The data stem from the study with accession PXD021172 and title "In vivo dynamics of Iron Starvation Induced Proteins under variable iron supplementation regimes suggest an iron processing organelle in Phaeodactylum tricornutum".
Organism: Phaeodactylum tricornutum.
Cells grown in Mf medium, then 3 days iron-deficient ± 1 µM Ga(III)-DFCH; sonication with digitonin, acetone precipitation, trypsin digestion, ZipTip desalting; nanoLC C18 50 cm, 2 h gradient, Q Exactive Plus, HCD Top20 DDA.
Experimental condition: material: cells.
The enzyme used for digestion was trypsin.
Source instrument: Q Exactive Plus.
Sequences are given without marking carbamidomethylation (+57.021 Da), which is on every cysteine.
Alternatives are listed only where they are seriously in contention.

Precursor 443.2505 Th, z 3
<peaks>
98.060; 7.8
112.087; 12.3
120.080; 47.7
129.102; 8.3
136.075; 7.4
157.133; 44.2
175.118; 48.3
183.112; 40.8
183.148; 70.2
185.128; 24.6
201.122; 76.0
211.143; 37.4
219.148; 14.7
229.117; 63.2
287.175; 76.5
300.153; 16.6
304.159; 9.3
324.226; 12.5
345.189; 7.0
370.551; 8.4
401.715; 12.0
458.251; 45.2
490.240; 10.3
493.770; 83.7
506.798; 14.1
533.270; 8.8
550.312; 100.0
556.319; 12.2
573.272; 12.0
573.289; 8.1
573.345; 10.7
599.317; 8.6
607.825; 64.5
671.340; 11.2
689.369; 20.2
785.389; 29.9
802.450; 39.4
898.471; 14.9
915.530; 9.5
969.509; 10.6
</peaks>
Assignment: LDLALNDLRER, probability 99%
Modified residues: none
Theoretical neutral mass: 1326.7256 Da
Backbone bonds with an ion: 7 of 10
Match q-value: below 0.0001
Precursor neutral mass: 1326.730 Da
Stretches of unproven order: L5-D7, L8-R9
Peak identities:
550.312 y9^2+
493.770 y8^2+
287.175 y4^2+
201.122 a2
607.825 y10^2+
229.117 b2
175.118 y1
458.251 y7^2+
157.133 internal LA-28
785.389 y6-17
185.128 internal LA
300.153 internal DLA
898.471 y7-17
112.087 imm. R-17
556.319 y4-17
671.340 y5-17
573.345 y4
969.509 y8-17
304.159 y2
599.317 y10-17^2+